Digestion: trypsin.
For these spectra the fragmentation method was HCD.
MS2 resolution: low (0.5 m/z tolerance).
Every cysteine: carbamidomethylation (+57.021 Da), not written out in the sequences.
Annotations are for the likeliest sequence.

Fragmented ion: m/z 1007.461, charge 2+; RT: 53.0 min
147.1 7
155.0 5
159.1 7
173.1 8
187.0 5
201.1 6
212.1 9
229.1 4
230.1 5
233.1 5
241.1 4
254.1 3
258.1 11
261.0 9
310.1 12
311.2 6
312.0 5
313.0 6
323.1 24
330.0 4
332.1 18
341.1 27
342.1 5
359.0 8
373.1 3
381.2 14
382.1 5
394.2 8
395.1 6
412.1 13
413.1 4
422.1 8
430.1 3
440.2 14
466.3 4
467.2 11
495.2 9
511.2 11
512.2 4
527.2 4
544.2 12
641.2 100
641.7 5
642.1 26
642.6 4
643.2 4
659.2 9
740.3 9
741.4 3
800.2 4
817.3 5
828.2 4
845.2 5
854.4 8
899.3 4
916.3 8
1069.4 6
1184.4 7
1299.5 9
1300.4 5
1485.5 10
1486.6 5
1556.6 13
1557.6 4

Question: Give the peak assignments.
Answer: y1 at 147.1, y2 at 310.1, y3 at 381.2, y4 at 544.2, y5 at 641.2, y6 at 740.3, y7 at 854.4, y9 at 1069.4, y10 at 1184.4, y11 at 1299.5, y12 at 1485.5, y13 at 1556.6, b2 at 187.0, b3 at 258.1, b4 at 359.0, y4-17 at 527.2, b4-18 at 341.1, b5-18 at 440.2, b6-18 at 511.2, a3 at 230.1, a5 at 430.1, y3 iso1 at 382.1, y6 iso1 at 741.4, y11 iso1 at 1300.4, y12 iso1 at 1486.6, y13 iso1 at 1557.6

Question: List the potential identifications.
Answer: EGATVAWDDSQNVPYAYK
Assignment confidence: secure, 99%

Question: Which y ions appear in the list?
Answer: y1, y2, y3, y4, y5, y6, y7, y9, y10, y11, y12 and y13.